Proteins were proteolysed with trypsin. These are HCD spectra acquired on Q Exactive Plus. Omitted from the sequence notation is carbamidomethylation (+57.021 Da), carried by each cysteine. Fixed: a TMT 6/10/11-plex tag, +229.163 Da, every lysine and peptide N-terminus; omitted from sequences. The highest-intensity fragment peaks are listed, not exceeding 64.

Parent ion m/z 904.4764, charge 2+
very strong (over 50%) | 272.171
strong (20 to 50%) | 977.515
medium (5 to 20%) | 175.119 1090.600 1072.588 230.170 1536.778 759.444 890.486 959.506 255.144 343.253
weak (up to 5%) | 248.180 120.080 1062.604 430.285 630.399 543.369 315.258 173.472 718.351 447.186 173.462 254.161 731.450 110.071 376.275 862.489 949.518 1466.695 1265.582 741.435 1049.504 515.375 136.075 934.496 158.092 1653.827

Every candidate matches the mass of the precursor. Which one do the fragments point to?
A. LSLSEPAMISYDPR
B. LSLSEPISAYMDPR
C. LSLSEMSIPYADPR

Best fit: C
For the b and y ions, the match counts are 10 for A, 10 for B and 14 for C.

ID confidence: secure, 99%
Labelled peaks:
* 136.075 = Y immonium
* 158.092 = y1-NH3
* 175.119 = y1
* 230.170 = cleaved tag
* 254.161 = y2-H2O
* 255.144 = y2-NH3
* 272.171 = y2
* 315.258 = a1
* 343.253 = b1
* 430.285 = b2
* 447.186 = int. PYAD
* 515.375 = a3
* 543.369 = b3
* 630.399 = b4
* 718.351 = y6
* 731.450 = a5
* 741.435 = b5-H2O
* 759.444 = b5
* 862.489 = a6
* 890.486 = b6
* 949.518 = a7
* 959.506 = b7-H2O
* 977.515 = b7
* 1049.504 = y9
* 1062.604 = a8
* 1072.588 = b8-H2O
* 1090.600 = b8
* 1265.582 = y11
* 1536.778 = b12